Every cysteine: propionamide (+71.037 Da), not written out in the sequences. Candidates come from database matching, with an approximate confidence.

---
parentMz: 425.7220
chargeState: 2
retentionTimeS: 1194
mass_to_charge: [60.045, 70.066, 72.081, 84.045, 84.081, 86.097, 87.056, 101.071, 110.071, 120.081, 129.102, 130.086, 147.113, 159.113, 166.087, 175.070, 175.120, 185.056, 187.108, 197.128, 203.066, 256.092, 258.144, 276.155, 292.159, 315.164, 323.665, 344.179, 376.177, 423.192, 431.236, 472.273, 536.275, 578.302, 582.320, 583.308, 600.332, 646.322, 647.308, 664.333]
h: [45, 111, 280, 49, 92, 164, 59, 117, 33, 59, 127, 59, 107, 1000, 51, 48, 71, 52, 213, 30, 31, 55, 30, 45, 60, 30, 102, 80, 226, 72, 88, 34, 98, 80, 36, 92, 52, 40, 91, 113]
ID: SVQLM(ox)EK
Probability: 99%
PTMs: oxidation on M5
Chemical formula: C35H63N9O13S
Monoisotopic mass: 849.4266 Da
Matched intensity: 70%
Cleavages seen: 5 of 6
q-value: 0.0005
Neutral mass: 849.429 Da
Order taken from the database: S1-V2
Fragment annotation:
| m/z | ion |
|---|---|
| 147.11 | y1 |
| 276.16 | y2 |
| 423.19 | y3 |
| 536.28 | y4 |
| 664.33 | y5 |
| 187.11 | b2 |
| 315.16 | b3 |
| 129.10 | y1-H2O |
| 130.09 | y1-NH3 |
| 258.14 | y2-H2O |
| 472.27 | y4-CH4SO |
| 600.33 | y5-CH4SO |
| 646.32 | y5-H2O |
| 647.31 | y5-NH3 |
| 323.67 | y5-H2O(2+) |
| 60.05 | a1 |
| 159.11 | a2 |
| 72.08 | V immonium |
| 84.05 | E-H2O immonium |
| 84.08 | K-NH3 immonium |
| 86.10 | L/I immonium |
| 101.07 | Q immonium |

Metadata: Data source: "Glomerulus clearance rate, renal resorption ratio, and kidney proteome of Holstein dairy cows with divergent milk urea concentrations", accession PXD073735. The sample was taken from Bos taurus. Sample conditions: strain: German Holstein; material: kidney cortex and medulla; medium: total mixed ration, 15% crude protein. The digesting enzyme was trypsin. MS used: Q Exactive HF.